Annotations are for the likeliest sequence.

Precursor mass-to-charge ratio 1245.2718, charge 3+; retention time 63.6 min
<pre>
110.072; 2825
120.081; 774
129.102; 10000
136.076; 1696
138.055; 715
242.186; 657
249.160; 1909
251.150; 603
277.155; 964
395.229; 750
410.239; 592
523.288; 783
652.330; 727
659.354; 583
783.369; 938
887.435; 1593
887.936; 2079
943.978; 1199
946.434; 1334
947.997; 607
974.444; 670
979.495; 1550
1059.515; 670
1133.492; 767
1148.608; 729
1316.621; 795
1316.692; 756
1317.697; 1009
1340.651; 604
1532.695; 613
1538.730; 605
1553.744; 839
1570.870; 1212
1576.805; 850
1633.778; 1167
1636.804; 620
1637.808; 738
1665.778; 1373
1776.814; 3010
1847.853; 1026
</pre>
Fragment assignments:
395.229	y3
523.288	y4
652.330	y5
783.369	y6
946.434	y7
1059.515	y8
1316.621	y10
1532.695	y12
1776.814	y14
1847.853	y15
1340.651	y23^2
277.155	b2
1636.804	b15
887.435	b16^2
943.978	b17^2
979.495	b18^2
129.102	y1-18
249.160	a2
242.186	LK internal
251.150	HL internal
110.072	immonium H
120.081	immonium F
136.076	immonium Y
887.936	b16^2 13C
1637.808	b15 13C
Matches:
1) YLKPSGNM(ox)FPTIGDVHLAPFTDEQLYMEQFTK (highly likely)
Modifications: oxidation on M8; Precursor error: +2.5 ppm; Intensity explained: 76%; Taxon: Homo sapiens; Neutral mass: 3732.794 Da; Residues whose order the peaks leave open: Y1-L2, K3-F9, P10-V15, P19-F20, T21-D22, E23-Q24, F30-K32

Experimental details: Sampled organism(s): Homo sapiens. Sample details: strain: HEK293; material: cells; fraction: 10. Digest: trypsin. The fragmentation method was HCD.